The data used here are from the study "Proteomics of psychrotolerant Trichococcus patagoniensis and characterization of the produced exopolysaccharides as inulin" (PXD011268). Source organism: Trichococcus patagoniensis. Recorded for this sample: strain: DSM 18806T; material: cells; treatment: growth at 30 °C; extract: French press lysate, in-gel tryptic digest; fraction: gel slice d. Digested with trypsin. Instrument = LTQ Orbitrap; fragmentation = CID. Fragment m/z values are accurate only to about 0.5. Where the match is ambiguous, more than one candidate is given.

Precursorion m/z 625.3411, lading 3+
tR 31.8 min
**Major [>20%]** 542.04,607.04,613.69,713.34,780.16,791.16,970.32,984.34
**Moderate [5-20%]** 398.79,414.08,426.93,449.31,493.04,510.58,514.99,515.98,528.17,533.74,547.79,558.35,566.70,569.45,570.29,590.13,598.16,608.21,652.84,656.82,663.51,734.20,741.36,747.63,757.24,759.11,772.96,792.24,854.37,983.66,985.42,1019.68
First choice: IDKIVINMGVGDAVSNTK
Confidence in the match: confident
Modified residues: none
Formula: C80H140N22O27S
Calculated monoisotopic mass: 1872.9979 Da
Precursor mass error: +1.9 ppm
Share of listed intensity explained: 35%
Bond coverage: 6 of 17
Source protein: Large ribosomal subunit protein uL5 (rplE, A0A2T5IP92)
Neutral mass: 1873.001 Da
Order not fixed by the main ion series: I1-N7, M8-G9, D12-V14, N16-K18
Peak annotations: {"734.20": "y7", "791.16": "y8", "398.79": "b7++", "984.34": "b9", "542.04": "b10++", "713.34": "b14++", "757.24": "b15++", "792.24": "y8 13C", "985.42": "b9 13C"}